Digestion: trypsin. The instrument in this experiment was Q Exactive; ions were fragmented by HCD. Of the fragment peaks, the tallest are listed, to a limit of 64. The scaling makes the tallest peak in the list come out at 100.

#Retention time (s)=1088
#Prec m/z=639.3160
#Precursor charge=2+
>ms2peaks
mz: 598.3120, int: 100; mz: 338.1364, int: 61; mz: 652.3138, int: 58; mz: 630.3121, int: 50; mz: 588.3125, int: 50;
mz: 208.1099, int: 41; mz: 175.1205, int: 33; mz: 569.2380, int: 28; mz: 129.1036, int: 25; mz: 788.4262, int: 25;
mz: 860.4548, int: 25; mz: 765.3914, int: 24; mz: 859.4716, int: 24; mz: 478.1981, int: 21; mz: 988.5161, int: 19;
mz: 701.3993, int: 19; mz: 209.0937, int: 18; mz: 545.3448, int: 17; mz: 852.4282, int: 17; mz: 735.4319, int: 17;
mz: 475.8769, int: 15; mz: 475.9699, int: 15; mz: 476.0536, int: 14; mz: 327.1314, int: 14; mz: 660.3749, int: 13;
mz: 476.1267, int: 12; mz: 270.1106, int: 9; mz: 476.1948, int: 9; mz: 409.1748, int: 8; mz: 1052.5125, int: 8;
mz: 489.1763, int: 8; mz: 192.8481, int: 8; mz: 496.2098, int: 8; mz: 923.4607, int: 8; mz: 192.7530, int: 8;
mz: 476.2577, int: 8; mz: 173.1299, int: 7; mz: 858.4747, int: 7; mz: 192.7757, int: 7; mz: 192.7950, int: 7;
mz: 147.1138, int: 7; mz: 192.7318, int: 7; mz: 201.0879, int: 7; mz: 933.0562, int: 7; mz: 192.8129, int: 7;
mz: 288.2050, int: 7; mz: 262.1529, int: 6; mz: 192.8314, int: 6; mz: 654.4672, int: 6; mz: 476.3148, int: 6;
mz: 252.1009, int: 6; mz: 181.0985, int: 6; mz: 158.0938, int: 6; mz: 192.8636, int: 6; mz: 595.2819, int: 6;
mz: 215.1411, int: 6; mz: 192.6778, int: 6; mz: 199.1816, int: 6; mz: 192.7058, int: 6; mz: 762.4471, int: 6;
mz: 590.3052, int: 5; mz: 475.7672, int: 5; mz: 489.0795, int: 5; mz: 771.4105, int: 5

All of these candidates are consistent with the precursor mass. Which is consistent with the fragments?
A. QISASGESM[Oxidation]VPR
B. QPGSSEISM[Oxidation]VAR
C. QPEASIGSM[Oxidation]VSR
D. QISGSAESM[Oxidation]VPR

C (QPEASIGSM[Oxidation]VSR).

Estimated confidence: 99%
Annotated peaks: 158.0938 -> y1-NH3; 175.1205 -> y1; 208.1099 -> b2-H2O; 209.0937 -> b2-NH3; 262.1529 -> y2; 338.1364 -> b3-NH3; 409.1748 -> b4-NH3; 496.2098 -> b5-NH3; 588.3125 -> y6-CH4SO; 595.2819 -> y5; 630.3121 -> precursor-H2O++; 652.3138 -> y6; 701.3993 -> y7-CH4SO; 765.3914 -> y7; 788.4262 -> y8-CH4SO; 852.4282 -> y8; 859.4716 -> y9-CH4SO; 923.4607 -> y9; 988.5161 -> y10-CH4SO; 1052.5125 -> y10